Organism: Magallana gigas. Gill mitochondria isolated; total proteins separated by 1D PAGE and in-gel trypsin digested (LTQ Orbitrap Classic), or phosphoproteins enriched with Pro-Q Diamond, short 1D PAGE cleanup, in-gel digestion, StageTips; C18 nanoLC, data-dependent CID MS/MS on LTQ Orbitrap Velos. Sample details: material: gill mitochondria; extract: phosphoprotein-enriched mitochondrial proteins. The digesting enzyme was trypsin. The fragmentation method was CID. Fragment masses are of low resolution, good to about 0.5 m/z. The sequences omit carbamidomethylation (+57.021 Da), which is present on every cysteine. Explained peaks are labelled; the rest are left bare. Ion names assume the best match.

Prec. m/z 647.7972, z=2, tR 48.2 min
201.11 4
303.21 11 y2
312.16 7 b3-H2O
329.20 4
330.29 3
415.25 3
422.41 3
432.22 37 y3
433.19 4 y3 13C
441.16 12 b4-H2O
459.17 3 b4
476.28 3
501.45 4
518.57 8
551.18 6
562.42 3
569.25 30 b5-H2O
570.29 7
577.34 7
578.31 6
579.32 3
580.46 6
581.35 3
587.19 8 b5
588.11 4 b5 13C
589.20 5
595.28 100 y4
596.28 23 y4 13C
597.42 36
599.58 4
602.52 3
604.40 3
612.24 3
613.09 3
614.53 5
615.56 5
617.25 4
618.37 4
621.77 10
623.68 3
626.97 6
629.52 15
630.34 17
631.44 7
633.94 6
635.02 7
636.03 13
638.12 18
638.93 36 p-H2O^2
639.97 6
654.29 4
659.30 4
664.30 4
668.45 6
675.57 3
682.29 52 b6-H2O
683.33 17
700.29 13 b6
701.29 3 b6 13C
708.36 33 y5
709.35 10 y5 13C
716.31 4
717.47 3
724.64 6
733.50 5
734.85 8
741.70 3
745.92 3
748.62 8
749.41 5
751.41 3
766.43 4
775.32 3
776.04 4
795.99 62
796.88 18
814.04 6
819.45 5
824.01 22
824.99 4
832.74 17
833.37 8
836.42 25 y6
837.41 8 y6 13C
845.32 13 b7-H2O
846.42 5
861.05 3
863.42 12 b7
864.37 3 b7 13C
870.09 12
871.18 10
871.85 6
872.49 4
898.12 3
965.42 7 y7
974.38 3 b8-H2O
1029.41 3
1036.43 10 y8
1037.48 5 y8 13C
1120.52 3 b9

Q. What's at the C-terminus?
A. R, that is, arginine.

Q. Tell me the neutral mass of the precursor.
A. 1293.580 Da, which is the difference m/z − 1.00728 multiplied by 2.

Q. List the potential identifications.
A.
  EEAEQIYEQR: very strong, 99%